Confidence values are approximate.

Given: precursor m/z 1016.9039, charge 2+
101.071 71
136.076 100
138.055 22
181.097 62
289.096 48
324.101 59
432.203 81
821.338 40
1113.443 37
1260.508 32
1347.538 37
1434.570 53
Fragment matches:
  101.071 Q immonium
  136.076 Y immonium
  289.096 int. C(cam)Q
  324.101 b2
  432.203 y3
  821.338 y6
  1113.443 y8
  1260.508 y9
  1347.538 y10
  1434.570 y11
Potential peptides:
1. YC(cam)QFSSFEYTC(cam)QPC(cam)R - almost certain, 99%
Modified residues: carbamidomethylation on C2, carbamidomethylation on C11 and carbamidomethylation on C14
Molecular formula: C87H121N23O28S3
Precursor error: +0.9 ppm
Share of listed intensity explained: 87%
Bond coverage: 7 of 14
Precursor neutral mass: 2031.793 Da
Stretches of unproven order: Y1-C2, Q3-F4, E8-Y9, T10-Q12, P13-R15

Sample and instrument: The sample originates from Equus caballus. Recorded for this sample: material: synovial fluid; extract: ProteoMiner depleted. Proteins were digested with trypsin. Instrument for these spectra: Q Exactive.